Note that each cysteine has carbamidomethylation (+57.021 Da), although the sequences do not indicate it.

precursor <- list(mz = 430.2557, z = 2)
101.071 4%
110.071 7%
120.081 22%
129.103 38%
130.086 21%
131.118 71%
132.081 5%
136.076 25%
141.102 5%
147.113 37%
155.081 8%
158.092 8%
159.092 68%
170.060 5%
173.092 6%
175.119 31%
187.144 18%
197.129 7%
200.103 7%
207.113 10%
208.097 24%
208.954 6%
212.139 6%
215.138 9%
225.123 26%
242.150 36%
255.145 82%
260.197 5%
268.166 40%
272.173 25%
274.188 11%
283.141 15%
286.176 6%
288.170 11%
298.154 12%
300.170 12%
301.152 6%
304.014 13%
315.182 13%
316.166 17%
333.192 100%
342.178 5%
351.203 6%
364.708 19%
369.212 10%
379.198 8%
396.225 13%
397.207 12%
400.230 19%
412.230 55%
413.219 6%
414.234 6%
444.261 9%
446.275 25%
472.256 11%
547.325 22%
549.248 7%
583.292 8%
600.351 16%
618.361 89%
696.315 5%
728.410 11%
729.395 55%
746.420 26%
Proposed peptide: LQATLWK 99%
PTMs: none; Formula: C41H66N10O10; Theoretical neutral mass: 858.4963 Da; Source protein: L-aspartate oxidase (nadB, A0AAI8MNY0); Residues: 140-146; Protein's organism: Helicobacter cinaedi; Observed mass: 858.497 Da
Interpreted peaks: {"y2": 333.19, "y5": 618.36, "imm W": 159.09, "y6-NH3": 729.40, "internal ATL-H2O": 268.17, "y1-H2O": 129.10, "y1": 147.11, "b2": 242.15, "y6": 746.42, "b2-NH3": 225.12, "y3": 446.28, "y4": 547.33, "y1-NH3": 130.09, "y6-H2O^2": 364.71, "internal TL-CO": 187.14, "y2-NH3": 316.17, "y5-H2O": 600.35, "internal QAT-H2O": 283.14, "y2-H2O": 315.18, "b4-H2O": 396.23, "b4-NH3": 397.21, "internal LW": 300.17, "internal ATLW": 472.26, "y6-H2O": 728.41, "internal TL": 215.14, "internal AT-H2O": 155.08, "internal QA": 200.10, "internal TL-H2O": 197.13, "internal ATL": 286.18, "internal QAT": 301.15, "internal AT": 173.09, "b4": 414.23, "imm Q": 101.07}

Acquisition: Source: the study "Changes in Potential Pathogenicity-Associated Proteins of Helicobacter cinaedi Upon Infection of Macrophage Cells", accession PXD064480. The specimen is from Helicobacter cinaedi CCUG 18818 = ATCC BAA-847. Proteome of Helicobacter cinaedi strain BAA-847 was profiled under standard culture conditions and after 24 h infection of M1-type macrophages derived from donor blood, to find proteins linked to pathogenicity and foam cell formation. Sample conditions: strain: ATCC BAA-847. enzyme=trypsin. These spectra were measured on Q Exactive HF.